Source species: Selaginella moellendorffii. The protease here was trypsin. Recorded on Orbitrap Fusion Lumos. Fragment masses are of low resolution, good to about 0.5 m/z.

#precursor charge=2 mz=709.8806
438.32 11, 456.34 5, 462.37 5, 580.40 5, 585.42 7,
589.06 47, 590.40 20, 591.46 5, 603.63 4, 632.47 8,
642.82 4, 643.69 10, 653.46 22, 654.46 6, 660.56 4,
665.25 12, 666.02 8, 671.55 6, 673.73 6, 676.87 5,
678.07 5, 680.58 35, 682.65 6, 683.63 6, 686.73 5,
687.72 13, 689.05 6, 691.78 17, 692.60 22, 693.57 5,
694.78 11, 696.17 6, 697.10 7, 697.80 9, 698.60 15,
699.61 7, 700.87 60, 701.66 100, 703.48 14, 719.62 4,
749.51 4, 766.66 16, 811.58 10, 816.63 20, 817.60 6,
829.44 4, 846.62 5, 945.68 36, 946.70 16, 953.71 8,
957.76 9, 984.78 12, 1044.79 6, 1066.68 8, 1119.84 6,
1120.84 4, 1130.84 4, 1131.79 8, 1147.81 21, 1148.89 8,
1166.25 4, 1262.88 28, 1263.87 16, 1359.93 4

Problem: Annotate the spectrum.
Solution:
y5 653.46
y9 953.71
y10 1066.68
y12 1262.88
b6 580.40
b8 766.66
b10 984.78
b11 1147.81
b8-17 749.51
b11-17 1130.84
a11 1119.84
parent-18^2 700.87
y5 13C 654.46
b11 13C 1148.89
y12 13C 1263.87

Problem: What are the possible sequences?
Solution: RPVLGGGEFAYPR (prob. 0.99)

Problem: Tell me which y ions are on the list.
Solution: y5, y9, y10 and y12.

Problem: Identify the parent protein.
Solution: Lipoxygenase (LOX5, D8TFY6), residues 145 to 157; number of other genes with the same peptide: 2.

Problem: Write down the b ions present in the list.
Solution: b6, b8, b10 and b11.

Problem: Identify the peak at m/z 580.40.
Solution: m/z 580.40 is identified as b6, representing the first 6 residues (RPVLGG), charge 1+.